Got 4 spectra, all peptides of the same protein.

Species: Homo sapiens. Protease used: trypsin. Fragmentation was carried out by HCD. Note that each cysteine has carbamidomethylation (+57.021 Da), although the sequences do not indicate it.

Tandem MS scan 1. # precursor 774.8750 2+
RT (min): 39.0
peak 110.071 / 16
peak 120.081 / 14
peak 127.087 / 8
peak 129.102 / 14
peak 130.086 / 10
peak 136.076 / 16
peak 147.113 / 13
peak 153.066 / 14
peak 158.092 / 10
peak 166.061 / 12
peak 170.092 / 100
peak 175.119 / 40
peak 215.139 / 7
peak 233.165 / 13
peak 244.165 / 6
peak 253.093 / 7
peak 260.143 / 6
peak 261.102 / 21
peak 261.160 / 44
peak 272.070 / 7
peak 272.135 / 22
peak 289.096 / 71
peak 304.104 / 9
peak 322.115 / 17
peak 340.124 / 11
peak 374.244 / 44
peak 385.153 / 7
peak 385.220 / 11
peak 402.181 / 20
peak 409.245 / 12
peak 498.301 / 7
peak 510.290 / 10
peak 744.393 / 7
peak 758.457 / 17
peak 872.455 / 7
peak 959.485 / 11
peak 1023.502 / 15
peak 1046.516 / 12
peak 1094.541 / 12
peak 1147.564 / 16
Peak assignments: F immonium (120.081), y1-H2O (129.102), y1-NH3 (130.086), Y immonium (136.076), y1 (147.113), a2 (261.102), b2-NH3 (272.070), b2 (289.096), b3-NH3 (385.153), b3 (402.181), y3 (409.245), y4 (510.290), y6 (744.393), y8 (872.455), y9 (959.485), y10 (1046.516), y11 (1147.564)
Possible peptides:
* (+43.01)-NMLTSSGASFTYVK (99%)

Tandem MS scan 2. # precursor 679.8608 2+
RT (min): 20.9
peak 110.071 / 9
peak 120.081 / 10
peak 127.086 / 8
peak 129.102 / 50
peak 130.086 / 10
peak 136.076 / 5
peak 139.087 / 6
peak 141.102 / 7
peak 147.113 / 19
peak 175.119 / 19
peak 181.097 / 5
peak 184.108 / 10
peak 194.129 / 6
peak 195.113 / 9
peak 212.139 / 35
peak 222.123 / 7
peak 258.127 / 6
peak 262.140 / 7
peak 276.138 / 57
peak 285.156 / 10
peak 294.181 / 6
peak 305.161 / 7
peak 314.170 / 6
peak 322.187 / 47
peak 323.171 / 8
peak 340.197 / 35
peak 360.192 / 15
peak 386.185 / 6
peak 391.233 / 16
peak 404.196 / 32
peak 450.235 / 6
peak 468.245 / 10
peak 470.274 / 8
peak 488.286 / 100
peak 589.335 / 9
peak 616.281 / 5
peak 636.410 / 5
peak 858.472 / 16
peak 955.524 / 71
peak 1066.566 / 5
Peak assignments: F immonium (120.081), y1-H2O (129.102), y1-NH3 (130.086), y1 (147.113), internal PP (195.113), b2-CH4SO (212.139), b2-H2O (258.127), b2 (276.138), y2 (294.181), internal QPP (323.171), b3-CH4SO (340.197), b3-H2O (386.185), y3 (391.233), b3 (404.196), internal PPATT (468.245), y4-H2O (470.274), y4 (488.286), y5 (589.335), y8 (858.472), y9 (955.524), y10-NH3 (1066.566)
Possible peptides:
* M(+15.99)KQPPATTPPFK (99%)

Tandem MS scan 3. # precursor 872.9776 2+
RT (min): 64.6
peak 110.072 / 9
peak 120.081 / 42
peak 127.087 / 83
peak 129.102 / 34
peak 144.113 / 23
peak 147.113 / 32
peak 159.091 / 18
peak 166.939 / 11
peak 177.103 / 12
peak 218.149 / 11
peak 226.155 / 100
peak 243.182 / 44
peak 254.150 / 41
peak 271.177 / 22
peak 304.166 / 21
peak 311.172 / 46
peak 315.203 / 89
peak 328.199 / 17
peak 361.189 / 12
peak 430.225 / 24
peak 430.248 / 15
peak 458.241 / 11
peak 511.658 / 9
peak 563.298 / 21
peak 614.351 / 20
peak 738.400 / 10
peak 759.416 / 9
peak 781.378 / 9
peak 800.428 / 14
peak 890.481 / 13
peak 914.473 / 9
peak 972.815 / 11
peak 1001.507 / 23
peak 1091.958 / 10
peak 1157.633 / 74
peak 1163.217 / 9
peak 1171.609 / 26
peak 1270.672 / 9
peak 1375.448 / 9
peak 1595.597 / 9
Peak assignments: F immonium (120.081), y1-H2O (129.102), a1 (144.113), y1 (147.113), W immonium (159.091), y2 (218.149), a2 (243.182), b2-NH3 (254.150), b2 (271.177), internal VGF (304.166), b3-NH3 (311.172), y3 (315.203), b3 (328.199), internal GFVG (361.189), y4 (430.225), b4-NH3 (458.241), y6 (614.351), y7 (800.428), y8 (914.473), y9 (1001.507), y11 (1171.609), y12 (1270.672)
Possible peptides:
* (+43.01)-KVGFVGISNWALDPAK (95%)

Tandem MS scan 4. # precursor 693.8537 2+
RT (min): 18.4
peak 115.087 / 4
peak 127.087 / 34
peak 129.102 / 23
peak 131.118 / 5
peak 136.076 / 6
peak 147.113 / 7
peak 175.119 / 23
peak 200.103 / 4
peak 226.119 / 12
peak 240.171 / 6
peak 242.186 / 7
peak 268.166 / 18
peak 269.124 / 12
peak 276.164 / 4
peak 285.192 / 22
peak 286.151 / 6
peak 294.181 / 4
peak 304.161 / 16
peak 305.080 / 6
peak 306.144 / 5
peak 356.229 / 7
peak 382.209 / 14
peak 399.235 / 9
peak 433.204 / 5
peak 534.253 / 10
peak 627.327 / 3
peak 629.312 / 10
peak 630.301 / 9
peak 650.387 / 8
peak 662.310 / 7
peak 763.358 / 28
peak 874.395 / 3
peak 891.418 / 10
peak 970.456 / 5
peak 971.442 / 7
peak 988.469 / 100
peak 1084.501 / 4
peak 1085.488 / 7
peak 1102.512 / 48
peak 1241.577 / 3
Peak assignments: a1 (129.102), y1 (175.119), internal PQ (226.119), b2-NH3 (268.166), b2 (285.192), y2-H2O (286.151), y2 (304.161), b3-NH3 (382.209), b3 (399.235), y3 (433.204), y4 (534.253), y5 (662.310), y6 (763.358), y7-NH3 (874.395), y7 (891.418), y8-H2O (970.456), y8-NH3 (971.442), y8 (988.469), y9-H2O (1084.501), y9-NH3 (1085.488), y9 (1102.512)
Possible peptides:
* (+43.01)-LKNPQTQTEER (99%)

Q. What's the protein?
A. E3 ubiquitin-protein ligase RNF213 (RNF213, Q63HN8).